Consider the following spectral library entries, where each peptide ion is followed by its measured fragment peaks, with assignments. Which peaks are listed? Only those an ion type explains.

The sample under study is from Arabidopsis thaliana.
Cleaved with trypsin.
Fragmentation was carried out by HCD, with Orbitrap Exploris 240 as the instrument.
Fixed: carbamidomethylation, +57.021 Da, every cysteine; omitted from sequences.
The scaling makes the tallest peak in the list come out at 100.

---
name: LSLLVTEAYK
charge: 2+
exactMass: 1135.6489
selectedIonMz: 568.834
mz_array: [129.103, 130.087, 136.076, 147.113, 173.129, 183.113, 201.124, 296.198, 302.137, 310.178, 314.211, 381.214, 510.255, 611.308, 710.385, 823.461, 936.540, 1023.587]
intensity_array: [32, 15, 37, 32, 55, 22, 76, 56, 12, 12, 16, 16, 14, 45, 100, 71, 38, 31]
assignment: ["y1-H2O+", "y1-NH3+", "imm. Y", "y1+", "a2+", "b2-H2O+", "b2+", "b3-H2O+", "internal TEA", "y2+", "b3+", "y3+", "y4+", "y5+", "y6+", "y7+", "y8+", "y9+"]
Posterior probability: 0.99

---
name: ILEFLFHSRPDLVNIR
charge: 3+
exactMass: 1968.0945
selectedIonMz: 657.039
mz_array: [110.072, 120.081, 175.119, 199.181, 227.176, 327.205, 535.310, 614.395, 677.377, 733.915, 807.456, 807.953, 863.461, 871.976, 928.525]
intensity_array: [18, 100, 35, 90, 38, 19, 13, 13, 42, 21, 49, 53, 18, 99, 37]
assignment: ["imm. H", "imm. F", "y1+", "a2+", "b2+", "internal LVN", "y9++", "y5+", "y11++", "y12++", "y13++", "y13++ 13C", "y14-NH3++", "y14++", "y15++"]
Posterior probability: 0.98

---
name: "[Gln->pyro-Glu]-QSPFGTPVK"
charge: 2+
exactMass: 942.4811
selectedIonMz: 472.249
mz_array: [120.081, 129.103, 130.087, 147.113, 171.077, 199.072, 246.183, 268.130, 278.116, 296.125, 343.237, 364.211, 373.217, 403.198, 444.282, 483.293, 501.304, 630.362, 648.373, 745.426]
intensity_array: [31, 38, 38, 84, 16, 9, 8, 10, 23, 34, 58, 15, 100, 14, 9, 30, 62, 11, 63, 13]
assignment: ["imm. F", "y1-H2O+", "y1-NH3+", "y1+", "a2+", "b2+", "y2+", "a3+", "b3-H2O+", "b3+", "y3+", "y7-H2O++", "y7++", "internal PFGT", "y4+", "y5-H2O+", "y5+", "y6-H2O+", "y6+", "y7+"]
Posterior probability: 0.99